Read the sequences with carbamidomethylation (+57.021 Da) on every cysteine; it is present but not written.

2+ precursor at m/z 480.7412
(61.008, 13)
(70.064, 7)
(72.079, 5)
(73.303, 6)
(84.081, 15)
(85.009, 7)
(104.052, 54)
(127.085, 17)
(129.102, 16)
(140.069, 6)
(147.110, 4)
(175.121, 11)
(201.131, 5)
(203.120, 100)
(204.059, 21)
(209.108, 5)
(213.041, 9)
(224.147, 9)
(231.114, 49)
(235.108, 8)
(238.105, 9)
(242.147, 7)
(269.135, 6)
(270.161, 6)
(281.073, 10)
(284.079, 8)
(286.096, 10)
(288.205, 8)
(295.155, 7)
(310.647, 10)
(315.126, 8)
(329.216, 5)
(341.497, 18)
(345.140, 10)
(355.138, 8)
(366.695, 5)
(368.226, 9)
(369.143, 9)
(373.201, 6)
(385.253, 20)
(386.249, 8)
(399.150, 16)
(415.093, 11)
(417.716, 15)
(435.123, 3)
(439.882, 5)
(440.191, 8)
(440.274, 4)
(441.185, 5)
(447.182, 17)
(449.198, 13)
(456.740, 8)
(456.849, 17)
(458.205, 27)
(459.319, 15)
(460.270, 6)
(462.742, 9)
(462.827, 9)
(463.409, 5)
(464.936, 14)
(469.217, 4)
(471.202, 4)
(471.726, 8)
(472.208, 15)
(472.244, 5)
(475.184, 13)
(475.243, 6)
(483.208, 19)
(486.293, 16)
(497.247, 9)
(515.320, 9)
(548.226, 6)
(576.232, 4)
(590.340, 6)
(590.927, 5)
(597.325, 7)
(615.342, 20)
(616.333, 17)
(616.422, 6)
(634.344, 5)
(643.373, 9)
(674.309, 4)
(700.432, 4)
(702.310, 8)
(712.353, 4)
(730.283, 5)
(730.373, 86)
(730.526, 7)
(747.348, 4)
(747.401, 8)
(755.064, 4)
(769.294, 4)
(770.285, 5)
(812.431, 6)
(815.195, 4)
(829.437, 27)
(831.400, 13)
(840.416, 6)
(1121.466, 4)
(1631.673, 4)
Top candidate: MVDETPIR
Certainty: 90%
Mods: none; Theoretical neutral mass: 959.4746 Da; Matched intensity: 37%; Backbone bonds with an ion: 7 of 7; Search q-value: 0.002; Order not fixed by the main ion series: none
Interpreted peaks:
| m/z | ion |
|---|---|
| 203.120 | a2+ |
| 730.373 | y6+ |
| 104.052 | Imm-M |
| 231.114 | b2+ |
| 829.437 | y7+ |
| 385.253 | y3+ |
| 615.342 | y5+ |
| 475.184 | b4+ |
| 175.121 | y1+ |
| 368.226 | y3-NH3+ |
| 288.205 | y2+ |
| 70.064 | Imm-P |
| 597.325 | y5-H2O+ |
| 72.079 | Imm-V |
| 576.232 | b5+ |
| 712.353 | y6-H2O+ |

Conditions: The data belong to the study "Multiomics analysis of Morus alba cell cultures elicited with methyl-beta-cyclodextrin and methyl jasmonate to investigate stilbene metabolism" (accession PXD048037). The sample is from Morus alba. Recorded for this sample: material: suspension culture cells; extract: total protein, phenol extraction, tryptic digest. Digestion was done with trypsin. Spectra from 6550 iFunnel Q-TOF LC/MS, fragmentation method CID.